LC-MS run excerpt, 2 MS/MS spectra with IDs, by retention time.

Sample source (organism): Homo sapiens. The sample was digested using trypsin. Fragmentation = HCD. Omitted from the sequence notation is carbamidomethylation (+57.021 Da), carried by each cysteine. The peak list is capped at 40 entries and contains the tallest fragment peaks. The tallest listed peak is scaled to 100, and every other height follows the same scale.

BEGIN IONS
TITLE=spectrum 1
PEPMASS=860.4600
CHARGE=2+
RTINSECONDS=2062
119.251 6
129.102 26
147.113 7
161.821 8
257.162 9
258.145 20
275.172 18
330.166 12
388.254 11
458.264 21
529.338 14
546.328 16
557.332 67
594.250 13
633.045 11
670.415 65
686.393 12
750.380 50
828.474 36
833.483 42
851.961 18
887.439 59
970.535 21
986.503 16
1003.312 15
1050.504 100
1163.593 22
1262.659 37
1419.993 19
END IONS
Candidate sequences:
#1 KTEVVIYHGM(ox)SALQK, 99%
Share of listed intensity explained: 82%
Residues whose order the peaks leave open: K1-V4, G9-M10, S11-A12
Interpreted peaks: y9 (1050.504), b5 (557.332), b6 (670.415), y8 (887.439), y7 (750.380), b7 (833.483), y11 (1262.659), y1-H2O (129.102), y10 (1163.593), b8 (970.535), b4 (458.264), y2-NH3 (258.145), y2 (275.172), y5 (546.328), y9-CH4SO (986.503), a5 (529.338), int(TEV) (330.166), y3 (388.254), y2-H2O (257.162), y1 (147.113)

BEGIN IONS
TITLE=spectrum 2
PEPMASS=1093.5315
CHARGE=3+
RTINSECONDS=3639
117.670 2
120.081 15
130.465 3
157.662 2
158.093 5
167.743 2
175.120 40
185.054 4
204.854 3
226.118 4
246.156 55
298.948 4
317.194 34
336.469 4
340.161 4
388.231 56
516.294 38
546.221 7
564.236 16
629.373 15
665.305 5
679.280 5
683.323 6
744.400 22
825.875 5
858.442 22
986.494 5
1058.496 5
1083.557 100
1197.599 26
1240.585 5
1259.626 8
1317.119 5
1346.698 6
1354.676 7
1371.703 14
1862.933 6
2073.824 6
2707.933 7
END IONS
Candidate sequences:
#1 AGGVGMNLTAADTVIFVDSDFNPQNDLQAAAR, 90%
Share of listed intensity explained: 82%
Residues whose order the peaks leave open: A1-D12, T13-I15, F16-F21
Interpreted peaks: y10 (1083.557), y4 (388.231), y2 (246.156), y1 (175.120), y5 (516.294), y3 (317.194), y11 (1197.599), y7 (744.400), y8 (858.442), Imm-F (120.081), y6 (629.373), b15 (1371.703), b15-NH3 (1354.676), b8-NH3 (683.323), b12 (1058.496), a3 (158.093), y9 (986.494), int(NPQ) (340.161), int(PQ) (226.118)